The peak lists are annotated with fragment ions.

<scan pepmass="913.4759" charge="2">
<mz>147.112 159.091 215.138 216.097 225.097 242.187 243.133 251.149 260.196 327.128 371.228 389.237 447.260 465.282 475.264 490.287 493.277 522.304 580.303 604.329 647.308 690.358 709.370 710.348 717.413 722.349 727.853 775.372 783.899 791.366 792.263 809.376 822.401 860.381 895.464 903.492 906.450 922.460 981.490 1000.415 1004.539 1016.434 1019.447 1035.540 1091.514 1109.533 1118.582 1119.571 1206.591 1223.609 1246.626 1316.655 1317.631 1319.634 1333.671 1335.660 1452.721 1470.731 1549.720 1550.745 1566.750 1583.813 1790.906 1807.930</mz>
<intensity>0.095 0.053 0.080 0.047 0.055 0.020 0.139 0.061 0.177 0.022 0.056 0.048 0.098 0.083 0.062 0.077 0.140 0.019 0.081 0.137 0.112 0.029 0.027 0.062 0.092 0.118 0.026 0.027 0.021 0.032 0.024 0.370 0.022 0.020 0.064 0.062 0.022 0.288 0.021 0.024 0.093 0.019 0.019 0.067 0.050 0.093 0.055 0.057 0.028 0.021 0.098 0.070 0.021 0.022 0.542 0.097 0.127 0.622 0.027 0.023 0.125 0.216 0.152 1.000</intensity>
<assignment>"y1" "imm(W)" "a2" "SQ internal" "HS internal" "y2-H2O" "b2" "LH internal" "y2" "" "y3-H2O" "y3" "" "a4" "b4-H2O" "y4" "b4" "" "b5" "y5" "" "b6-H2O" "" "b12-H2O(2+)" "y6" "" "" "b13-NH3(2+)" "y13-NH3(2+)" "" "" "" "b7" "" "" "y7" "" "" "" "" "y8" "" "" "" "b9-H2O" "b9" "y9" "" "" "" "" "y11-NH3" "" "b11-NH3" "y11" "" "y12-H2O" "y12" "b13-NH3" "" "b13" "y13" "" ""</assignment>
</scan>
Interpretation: ELLHSQNTWLNTELK [very strong]
PTMs: none
Theoretical neutral mass: 1824.9370 Da
Error: +0.1 ppm
Bonds covered: 13 of 14
Protein: Nucleoprotein TPR (TPR, P12270)
Location: 188-202
Observed mass: 1824.937 Da
Order taken from the database: E1-L2

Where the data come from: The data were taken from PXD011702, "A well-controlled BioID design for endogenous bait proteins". Source organism: Homo sapiens. Protease used: trypsin. The spectra were recorded on Q Exactive. Charge deconvolution was applied to those fragments whose charge was readable.